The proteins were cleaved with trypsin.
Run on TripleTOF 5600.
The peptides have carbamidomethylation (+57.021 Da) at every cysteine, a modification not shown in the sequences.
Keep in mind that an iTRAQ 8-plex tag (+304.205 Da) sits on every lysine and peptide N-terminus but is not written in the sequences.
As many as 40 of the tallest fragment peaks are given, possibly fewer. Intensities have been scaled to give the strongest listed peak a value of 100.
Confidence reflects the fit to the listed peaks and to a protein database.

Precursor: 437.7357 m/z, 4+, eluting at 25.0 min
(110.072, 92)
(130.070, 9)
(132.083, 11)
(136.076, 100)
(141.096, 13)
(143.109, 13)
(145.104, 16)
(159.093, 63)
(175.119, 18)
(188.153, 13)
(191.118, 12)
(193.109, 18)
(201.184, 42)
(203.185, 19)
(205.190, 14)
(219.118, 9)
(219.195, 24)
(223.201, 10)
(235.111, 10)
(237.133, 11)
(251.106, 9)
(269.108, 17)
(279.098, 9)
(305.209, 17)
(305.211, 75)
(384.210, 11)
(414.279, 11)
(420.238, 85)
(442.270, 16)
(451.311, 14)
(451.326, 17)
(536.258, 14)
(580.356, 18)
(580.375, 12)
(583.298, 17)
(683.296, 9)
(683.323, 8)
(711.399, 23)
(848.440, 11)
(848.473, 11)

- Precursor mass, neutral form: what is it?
  The calculation (m/z − 1.00728) × 4 returns 1746.914 Da.

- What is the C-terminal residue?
  Lysine (K)

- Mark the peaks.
  451.311  y1
580.356  y2
711.399  y3
848.440  y4
420.238  b1
583.298  b2
110.072  imm. H
136.076  imm. Y
305.211  tag ion

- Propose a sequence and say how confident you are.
  DYAFVHMEK
Assignment confidence: 99%

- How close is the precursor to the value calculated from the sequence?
  Calculated m/z: 437.7379; error: -5.0 ppm.

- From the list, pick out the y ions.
  y1, y2, y3 and y4.

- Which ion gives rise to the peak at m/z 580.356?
  The peak at m/z 580.356 is the ion y2, which here means the last 2 residues (EK), charge 1+.